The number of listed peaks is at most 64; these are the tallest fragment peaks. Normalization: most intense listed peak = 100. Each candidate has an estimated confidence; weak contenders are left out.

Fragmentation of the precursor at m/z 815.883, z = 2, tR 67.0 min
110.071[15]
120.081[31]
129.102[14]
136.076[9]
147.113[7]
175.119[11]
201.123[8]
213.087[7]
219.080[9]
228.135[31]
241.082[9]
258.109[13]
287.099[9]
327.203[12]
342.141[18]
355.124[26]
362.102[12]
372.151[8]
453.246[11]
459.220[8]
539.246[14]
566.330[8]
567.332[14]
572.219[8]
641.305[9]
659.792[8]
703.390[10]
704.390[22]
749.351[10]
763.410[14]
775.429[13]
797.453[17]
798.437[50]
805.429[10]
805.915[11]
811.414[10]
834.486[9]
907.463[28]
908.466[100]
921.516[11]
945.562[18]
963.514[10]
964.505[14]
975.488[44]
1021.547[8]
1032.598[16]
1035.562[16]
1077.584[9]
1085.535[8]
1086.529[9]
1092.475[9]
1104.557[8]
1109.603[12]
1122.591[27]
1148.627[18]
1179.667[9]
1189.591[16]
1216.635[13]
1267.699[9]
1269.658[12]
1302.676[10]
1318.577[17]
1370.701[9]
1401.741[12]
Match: DMDFSNSGQFLLTR
Confidence: highly likely
PTMs: none; Formula: C70H107N19O24S; Calculated mass: 1629.7457 Da; Share of listed intensity explained: 14%; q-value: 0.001; Residues the ladder does not order: D1-D3, G8-T13
Assignments: 175.119 = y1 +R, 834.486 = y7, 921.516 = y8 +S, 1035.562 = y9 +N, 1122.591 = y10 +S, 1269.658 = y11 +F, 362.102 = b3 +DMD, 219.080 = a2, 120.081 = F immonium
Probable second peptide in the scan: KM[Oxidation]GDTVTFETVIQPDALEFQR, charge 3, m/z 814.41; its peaks: 749.351 = b7, 763.410 = y6, 975.488 = y8, 1216.635 = y10

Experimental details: Digestion: trypsin. Tandem mass spectra were obtained on Orbitrap Exploris 480.